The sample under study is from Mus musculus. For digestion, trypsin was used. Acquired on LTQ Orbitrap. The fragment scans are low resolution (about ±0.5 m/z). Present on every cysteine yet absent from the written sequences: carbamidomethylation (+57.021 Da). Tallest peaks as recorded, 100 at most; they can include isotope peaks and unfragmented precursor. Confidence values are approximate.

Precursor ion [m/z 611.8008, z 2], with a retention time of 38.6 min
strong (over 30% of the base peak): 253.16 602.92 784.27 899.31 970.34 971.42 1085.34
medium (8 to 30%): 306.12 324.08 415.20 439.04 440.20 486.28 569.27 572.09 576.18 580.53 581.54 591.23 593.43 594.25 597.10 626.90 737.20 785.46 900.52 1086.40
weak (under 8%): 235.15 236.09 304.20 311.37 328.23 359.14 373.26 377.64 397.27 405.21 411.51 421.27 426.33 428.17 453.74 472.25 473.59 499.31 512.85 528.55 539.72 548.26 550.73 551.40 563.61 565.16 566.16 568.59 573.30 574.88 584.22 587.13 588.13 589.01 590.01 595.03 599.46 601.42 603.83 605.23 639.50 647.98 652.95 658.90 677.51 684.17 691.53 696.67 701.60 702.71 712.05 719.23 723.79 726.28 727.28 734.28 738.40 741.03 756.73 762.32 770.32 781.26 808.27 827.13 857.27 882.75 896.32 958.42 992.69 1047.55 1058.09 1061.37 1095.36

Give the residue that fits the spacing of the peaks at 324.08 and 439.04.
The gap equals 114.96 and corresponds to aspartate (D), which has a residue mass of 115.03.

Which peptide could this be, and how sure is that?
  HDADGLQASFR(+6)	very high

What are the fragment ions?
602.92 prec-H2O++
970.34 y9+
784.27 y7+
1085.34 y10+
253.16 b2+
971.42 y9+ iso1
899.31 y8+
306.12 b3-H2O+
439.04 b4+
785.46 y7+ iso1
486.28 y4+
1086.40 y10+ iso1
737.20 b7+
415.20 y3+
597.10 y5-NH3+
591.23 b6-H2O+
324.08 b3+
440.20 b4+ iso1
727.28 y6+
808.27 b8+
719.23 b7-H2O+
328.23 y2+
738.40 b7+ iso1

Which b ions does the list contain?
b2, b3, b4, b7 and b8.

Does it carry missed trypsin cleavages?
None.

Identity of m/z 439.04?
At m/z 439.04: b4+, corresponding to the first 4 residues (HDAD), charge 1+.